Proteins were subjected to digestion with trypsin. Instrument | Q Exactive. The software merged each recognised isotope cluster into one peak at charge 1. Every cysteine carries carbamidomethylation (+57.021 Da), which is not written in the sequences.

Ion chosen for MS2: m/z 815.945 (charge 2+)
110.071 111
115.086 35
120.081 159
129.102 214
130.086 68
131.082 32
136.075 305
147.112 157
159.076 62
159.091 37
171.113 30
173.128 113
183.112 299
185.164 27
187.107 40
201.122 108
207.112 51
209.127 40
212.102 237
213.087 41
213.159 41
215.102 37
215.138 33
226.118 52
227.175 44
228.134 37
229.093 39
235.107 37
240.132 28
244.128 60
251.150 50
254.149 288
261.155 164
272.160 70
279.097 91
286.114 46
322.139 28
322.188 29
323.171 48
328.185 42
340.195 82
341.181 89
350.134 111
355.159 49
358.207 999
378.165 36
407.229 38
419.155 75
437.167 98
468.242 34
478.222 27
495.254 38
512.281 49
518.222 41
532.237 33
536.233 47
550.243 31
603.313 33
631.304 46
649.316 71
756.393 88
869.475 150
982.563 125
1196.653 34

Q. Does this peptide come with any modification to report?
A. None.

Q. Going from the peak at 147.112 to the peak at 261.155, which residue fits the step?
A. The gap is 114.043, which matches asparagine (N), residue mass 114.043.

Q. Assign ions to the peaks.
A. 129.102 = y1-H2O+; 130.086 = y1-NH3+; 131.082 = int(SA-CO); 136.075 = imm. Y; 147.112 = y1+; 159.076 = int(SA); 171.113 = int(GI); 173.128 = a2+; 183.112 = b2-H2O+; 185.164 = int(VI-CO); 187.107 = int(DV-CO); 201.122 = b2+; 207.112 = int(AY-CO); 212.102 = int(PN); 213.159 = int(VI); 215.102 = int(DV); 227.175 = int(IL); 228.134 = int(LN); 229.093 = int(NN); 235.107 = int(AY); 244.128 = y2-NH3+; 254.149 = b3-H2O+; 261.155 = y2+; 272.160 = b3+; 279.097 = int(YD); 286.114 = int(NNG); 322.139 = int(SAY); 328.185 = int(DVI); 340.195 = y3-H2O+; 341.181 = y3-NH3+; 350.134 = int(AYD); 358.207 = y3+; 378.165 = int(YDV); 437.167 = int(SAYD); 532.237 = b5-H2O+; 550.243 = b5+; 631.304 = b6-H2O+; 649.316 = b6+; 756.393 = y7+; 869.475 = y8+; 982.563 = y9+; 1196.653 = y11+

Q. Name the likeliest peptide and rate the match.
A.
1) ISAYDVILNNGIPNK (0.99)

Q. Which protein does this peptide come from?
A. Phosphoribosylaminoimidazole-succinocarboxamide synthase (DASC09_030800, A0AAV5QLB7, Saccharomycopsis crataegensis), residues 42 to 56.